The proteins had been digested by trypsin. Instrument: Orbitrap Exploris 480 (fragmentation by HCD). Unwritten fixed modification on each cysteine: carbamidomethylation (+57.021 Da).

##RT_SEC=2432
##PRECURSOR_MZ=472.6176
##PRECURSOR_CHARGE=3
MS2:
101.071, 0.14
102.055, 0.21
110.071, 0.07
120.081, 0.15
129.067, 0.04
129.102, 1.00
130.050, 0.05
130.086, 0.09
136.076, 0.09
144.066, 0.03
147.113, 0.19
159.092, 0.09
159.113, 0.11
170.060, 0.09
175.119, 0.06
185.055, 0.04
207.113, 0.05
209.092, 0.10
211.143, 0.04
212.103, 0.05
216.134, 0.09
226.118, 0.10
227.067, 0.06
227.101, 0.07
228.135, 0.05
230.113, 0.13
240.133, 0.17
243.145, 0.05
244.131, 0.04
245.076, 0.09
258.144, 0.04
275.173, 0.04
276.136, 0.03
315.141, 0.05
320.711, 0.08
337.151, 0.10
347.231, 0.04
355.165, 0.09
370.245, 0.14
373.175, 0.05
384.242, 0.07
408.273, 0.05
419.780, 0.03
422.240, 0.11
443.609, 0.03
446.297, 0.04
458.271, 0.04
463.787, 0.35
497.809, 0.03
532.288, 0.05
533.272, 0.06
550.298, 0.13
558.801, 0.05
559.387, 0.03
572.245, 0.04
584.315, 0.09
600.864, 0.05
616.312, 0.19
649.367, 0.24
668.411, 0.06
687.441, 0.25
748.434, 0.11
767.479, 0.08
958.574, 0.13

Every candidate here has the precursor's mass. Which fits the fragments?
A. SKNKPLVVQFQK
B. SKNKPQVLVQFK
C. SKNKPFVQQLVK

Candidate A: SKNKPLVVQFQK. Number of matched b and y ions: 14 for A, 7 for B and 5 for C.

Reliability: 99%
Annotated peaks:
  101.071 imm Q
  120.081 imm F
  129.102 y1-H2O
  130.086 y1-NH3
  147.113 y1
  216.134 b2
  258.144 y2-NH3
  275.173 y2
  384.242 b7²⁺
  422.240 y3
  443.609 y11³⁺
  458.271 b4
  497.809 b9²⁺
  532.288 y4-H2O
  533.272 y4-NH3
  550.298 y4
  600.864 y10²⁺
  649.367 y5
  668.411 b6
  748.434 y6
  767.479 b7
  958.574 y8